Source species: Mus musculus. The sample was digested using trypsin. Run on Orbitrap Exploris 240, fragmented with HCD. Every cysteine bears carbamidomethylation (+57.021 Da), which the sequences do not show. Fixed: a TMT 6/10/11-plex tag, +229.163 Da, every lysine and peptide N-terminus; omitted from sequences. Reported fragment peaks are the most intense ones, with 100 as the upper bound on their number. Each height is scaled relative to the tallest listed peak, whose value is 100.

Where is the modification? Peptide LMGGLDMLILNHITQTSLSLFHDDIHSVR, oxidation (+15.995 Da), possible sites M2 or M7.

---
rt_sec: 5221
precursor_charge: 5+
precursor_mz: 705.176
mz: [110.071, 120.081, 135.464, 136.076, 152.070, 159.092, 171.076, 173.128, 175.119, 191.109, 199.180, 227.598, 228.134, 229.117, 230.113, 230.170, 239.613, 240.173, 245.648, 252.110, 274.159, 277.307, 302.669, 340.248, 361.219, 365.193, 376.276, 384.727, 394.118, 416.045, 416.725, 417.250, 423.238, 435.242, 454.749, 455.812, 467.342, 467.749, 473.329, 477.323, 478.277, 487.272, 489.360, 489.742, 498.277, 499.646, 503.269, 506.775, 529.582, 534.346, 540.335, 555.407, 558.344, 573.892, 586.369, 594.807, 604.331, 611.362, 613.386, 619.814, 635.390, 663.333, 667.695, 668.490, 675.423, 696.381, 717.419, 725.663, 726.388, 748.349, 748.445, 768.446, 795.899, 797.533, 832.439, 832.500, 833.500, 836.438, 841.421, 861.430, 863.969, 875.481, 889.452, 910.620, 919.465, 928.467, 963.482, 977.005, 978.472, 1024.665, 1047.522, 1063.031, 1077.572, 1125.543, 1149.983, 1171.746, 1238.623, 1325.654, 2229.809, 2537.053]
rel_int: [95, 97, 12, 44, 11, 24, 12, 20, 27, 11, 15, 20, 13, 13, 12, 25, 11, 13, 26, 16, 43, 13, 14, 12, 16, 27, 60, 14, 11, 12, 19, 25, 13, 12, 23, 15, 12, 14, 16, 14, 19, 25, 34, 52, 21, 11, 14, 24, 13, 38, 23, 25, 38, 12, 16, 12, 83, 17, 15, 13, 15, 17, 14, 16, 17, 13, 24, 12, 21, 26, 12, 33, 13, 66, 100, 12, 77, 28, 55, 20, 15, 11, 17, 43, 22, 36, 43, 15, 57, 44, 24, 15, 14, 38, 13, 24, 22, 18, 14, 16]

The modified site is M2, giving LM[+15.9949]GGLDMLILNHITQTSLSLFHDDIHSVR. The observation of b4 at 604.331, b5 at 717.419 and b6 at 832.439 is consistent with M2 and inconsistent with M7.

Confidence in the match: 99%
Fragment annotation: {"b6": 832.439, "imm. F": 120.081, "imm. H": 110.071, "b4": 604.331, "y8": 978.472, "y7": 841.421, "y8 2+": 489.742, "b7": 963.482, "y9": 1125.543, "y16 2+": 928.467, "b6-CH4SO": 768.446, "int LNH": 365.193, "y1": 175.119, "whole tag": 230.170, "b5": 717.419, "b4-CH4SO": 540.335, "y16-H2O 2+": 919.465, "y10": 1238.623, "y6": 726.388, "y4": 498.277, "int ILNH": 478.277, "y11": 1325.654, "y5": 611.362, "y11 2+": 663.333, "y3": 361.219, "y10 2+": 619.814, "int GGL": 228.134, "b14-H2O 2+": 875.481}